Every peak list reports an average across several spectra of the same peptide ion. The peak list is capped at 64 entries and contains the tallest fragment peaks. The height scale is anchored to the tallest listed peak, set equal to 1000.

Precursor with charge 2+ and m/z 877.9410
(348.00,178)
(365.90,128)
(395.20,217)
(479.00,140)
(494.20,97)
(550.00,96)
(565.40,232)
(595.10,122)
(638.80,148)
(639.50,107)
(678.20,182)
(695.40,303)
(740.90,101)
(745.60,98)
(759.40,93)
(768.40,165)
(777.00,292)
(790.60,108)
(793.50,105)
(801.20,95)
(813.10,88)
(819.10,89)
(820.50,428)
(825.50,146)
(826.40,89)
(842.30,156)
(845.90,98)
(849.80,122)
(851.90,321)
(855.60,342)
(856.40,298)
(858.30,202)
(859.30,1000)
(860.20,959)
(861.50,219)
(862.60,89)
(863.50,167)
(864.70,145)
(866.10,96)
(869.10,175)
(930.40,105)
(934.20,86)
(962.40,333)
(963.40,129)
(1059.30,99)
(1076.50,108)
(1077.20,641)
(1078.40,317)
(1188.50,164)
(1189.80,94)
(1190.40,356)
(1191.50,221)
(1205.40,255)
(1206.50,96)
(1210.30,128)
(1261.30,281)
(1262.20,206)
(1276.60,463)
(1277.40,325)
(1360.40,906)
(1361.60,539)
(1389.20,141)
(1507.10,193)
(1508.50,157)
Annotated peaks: y3 +FTK at 395.20 | y4 +V at 494.20 | y5 +A at 565.40 | y7 +FI at 825.50 | y8 +H at 962.40 | y10 +QD at 1205.40 | y11 +A at 1276.60 | y11(2+) at 638.80 | y12(2+) +I at 695.40 | y13(2+) +Y at 777.00 | y14(2+) +S at 820.50 | b3 +DSY at 365.90 | b4 +I at 479.00 | b5 +A at 550.00 | b8 +QDH at 930.40 | b10 +FI at 1190.40 | b11 +A at 1261.30 | b12 +V at 1360.40 | y10-NH3 at 1188.50 | b3-H2O at 348.00 | y6 or b6 at 678.20 | b9-H2O or y9-H2O at 1059.30 | b9 or y9 at 1077.20 | precursor-H2O(2+) at 869.10 | y7 13C at 826.40 | y8 13C at 963.40 | b10 13C at 1191.50 | y10 13C at 1206.50 | b11 13C at 1262.20 | y11 13C at 1277.40 | b12 13C at 1361.60
Sequence: DSYIAQDHFIAVFTK
Probability: 0.99
Organism: Schizosaccharomyces pombe

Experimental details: The sample comes from Schizosaccharomyces pombe. Peptide fragmentation: CID. Fragments were measured at unit resolution, so match them within 0.5 m/z.